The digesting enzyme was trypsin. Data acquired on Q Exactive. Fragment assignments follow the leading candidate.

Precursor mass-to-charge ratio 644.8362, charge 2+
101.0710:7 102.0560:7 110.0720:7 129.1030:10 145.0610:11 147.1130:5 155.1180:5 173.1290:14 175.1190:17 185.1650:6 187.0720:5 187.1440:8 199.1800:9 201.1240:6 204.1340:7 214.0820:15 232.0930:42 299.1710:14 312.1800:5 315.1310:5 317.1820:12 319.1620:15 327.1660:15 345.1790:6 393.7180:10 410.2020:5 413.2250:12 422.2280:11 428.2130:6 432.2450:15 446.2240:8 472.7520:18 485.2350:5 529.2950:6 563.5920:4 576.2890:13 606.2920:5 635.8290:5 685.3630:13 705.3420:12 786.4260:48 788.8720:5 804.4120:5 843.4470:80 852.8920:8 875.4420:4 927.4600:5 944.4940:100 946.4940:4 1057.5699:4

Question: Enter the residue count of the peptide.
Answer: It contains 12 residues.

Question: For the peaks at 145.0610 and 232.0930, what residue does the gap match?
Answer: Gap 87.0320: serine (S), residue mass 87.0320.

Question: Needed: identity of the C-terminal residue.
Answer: R, arginine.

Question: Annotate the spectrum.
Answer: 175.1190 is y1 +R, 312.1800 is y2 +H, 413.2250 is y3 +T, 576.2890 is y4 +Y, 786.4260 is y6 +PL, 393.7180 is y6^2, 843.4470 is y7 +G, 422.2280 is y7^2, 944.4940 is y8 +T, 472.7520 is y8^2, 1057.5699 is y9 +I, 529.2950 is y9^2, 145.0610 is b2 +SG, 232.0930 is b3 +S, 345.1790 is b4 +I, 446.2240 is b5 +T, 927.4600 is y8-NH3, 214.0820 is b3-H2O, 327.1660 is b4-H2O, 428.2130 is b5-H2O, 485.2350 is b6-H2O, 317.1820 is a4, 635.8290 is parent-H2O^2, 173.1290 is internal SI-CO, 201.1240 is internal SI, 110.0720 is immonium H

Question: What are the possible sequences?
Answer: SGSITGPLYTHR (99%)